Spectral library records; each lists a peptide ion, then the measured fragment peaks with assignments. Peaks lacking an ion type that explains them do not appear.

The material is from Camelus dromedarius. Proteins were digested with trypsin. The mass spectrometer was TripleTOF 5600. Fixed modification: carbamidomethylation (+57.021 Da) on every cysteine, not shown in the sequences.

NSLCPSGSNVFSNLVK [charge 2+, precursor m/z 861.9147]
- 202.083 <3> [b2]
- 274.115 <5> [LC internal]
- 287.164 <7> [a3]
- 297.150 <14> [b3-H2O]
- 315.158 <16> [b3]
- 475.185 <19> [b4]
- 560.338 <8> [y5]
- 704.826 <17> [y13++]
- 852.894 <11> [precursor-H2O++]
- 902.511 <3> [y8-H2O]
- 920.508 <5> [y8]
- 990.562 <3> [y9-NH3]
- 1007.562 <6> [y9]
- 1016.475 <3> [b10]
- 1064.576 <9> [y10]
- 1146.506 <3> [b11-NH3]
- 1151.609 <8> [y11]
- 1163.479 <4> [b11]
- 1230.621 <14> [y12-H2O]
- 1231.648 <7> [y12-NH3]
- 1248.644 <100> [y12]
- 1390.663 <7> [y13-H2O]
- 1408.658 <27> [y13]
Confidence in the match: confident, 99%

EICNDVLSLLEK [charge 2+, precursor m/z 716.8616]
- 215.136 <44> [a2]
- 225.121 <10> [b2-H2O]
- 243.132 <13> [b2]
- 258.138 <8> [y2-H2O]
- 275.076 <10> [CN internal]
- 276.151 <16> [y2]
- 385.147 <26> [b3-H2O]
- 389.235 <29> [y3]
- 390.102 <16> [CND internal]
- 403.161 <12> [b3]
- 489.178 <9> [CNDV internal]
- 502.314 <22> [y4]
- 586.796 <5> [y10-H2O++]
- 587.295 <11> [y10-NH3++]
- 589.344 <71> [y5]
- 595.805 <51> [y10++]
- 596.298 <9> [y10++ iso1]
- 614.219 <40> [b5-H2O]
- 615.208 <6> [b5-NH3]
- 632.245 <7> [b5]
- 643.359 <5> [y11-H2O++]
- 652.337 <8> [y11++]
- 702.430 <97> [y6]
- 713.281 <45> [b6-H2O]
- 731.310 <9> [b6]
- 801.503 <43> [y7]
- 826.361 <23> [b7-H2O]
- 844.375 <7> [b7]
- 913.398 <6> [b8-H2O]
- 916.531 <36> [y8]
- 931.404 <4> [b8]
- 1013.534 <9> [y9-NH3]
- 1026.490 <8> [b9-H2O]
- 1030.566 <76> [y9]
- 1044.501 <7> [b9]
- 1139.559 <6> [b10-H2O]
- 1173.561 <11> [y10-NH3]
- 1190.596 <100> [y10]
Confidence in the match: confident, 99%

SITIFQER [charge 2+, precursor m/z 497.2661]
- 173.130 <28> [a2]
- 175.116 <2> [y1]
- 187.140 <6> [IT-CO internal]
- 201.121 <14> [b2]
- 215.136 <2> [IT internal]
- 284.156 <5> [b3-H2O]
- 290.149 <2> [y4++]
- 302.169 <10> [b3]
- 304.163 <2> [y2]
- 388.212 <2> [y6-H2O++]
- 397.226 <15> [y6++]
- 415.249 <3> [b4]
- 432.221 <7> [y3]
- 488.267 <11> [precursor-H2O++]
- 579.285 <43> [y4]
- 690.355 <2> [b6]
- 692.367 <18> [y5]
- 793.414 <100> [y6]
- 819.439 <2> [b7]
Confidence in the match: confident, 99%

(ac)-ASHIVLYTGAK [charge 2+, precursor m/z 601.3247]
- 320.122 <14> [b3-H2O]
- 338.147 <41> [b3]
- 451.225 <38> [b4]
- 501.278 <23> [y9++]
- 544.799 <14> [y10++]
- 550.293 <37> [b5]
- 663.371 <18> [b6]
- 751.416 <100> [y7]
- 864.498 <73> [y8]
- 966.491 <18> [b9-H2O]
Confidence in the match: confident, 99%